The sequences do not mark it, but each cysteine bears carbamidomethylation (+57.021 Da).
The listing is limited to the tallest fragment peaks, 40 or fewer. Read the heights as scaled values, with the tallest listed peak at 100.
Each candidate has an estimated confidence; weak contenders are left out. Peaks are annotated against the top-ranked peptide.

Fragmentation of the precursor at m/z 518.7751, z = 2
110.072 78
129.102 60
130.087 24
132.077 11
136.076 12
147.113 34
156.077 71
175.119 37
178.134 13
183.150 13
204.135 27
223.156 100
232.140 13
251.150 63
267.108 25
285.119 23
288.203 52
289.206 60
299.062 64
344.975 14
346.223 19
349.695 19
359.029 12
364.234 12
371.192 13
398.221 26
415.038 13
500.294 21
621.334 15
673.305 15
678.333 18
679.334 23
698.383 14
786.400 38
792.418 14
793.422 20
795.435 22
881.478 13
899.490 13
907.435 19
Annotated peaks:
223.156,a2
110.072,H immonium
156.077,y1
251.150,b2
786.400,y7
267.108,y2-H2O
285.119,y2
346.223,b3-H2O
621.334,b6-H2O
673.305,y6
881.478,b8
899.490,y8
364.234,b3
What it could be:
- HIITSSIEH	99%
Mods: none | Molecular formula: C45H73N13O15 | Monoisotopic mass: 1035.5349 Da | Precursor error: +0.7 ppm | Explained intensity: 42% | Peptide ends: one end was not made by the enzyme | Stretches of unproven order: T4-I7

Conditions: Species: Moorella thermoacetica ATCC 39073. Experimental condition: strain: ATCC 39073. The protease used was trypsin. Setup: Orbitrap Fusion Lumos, HCD.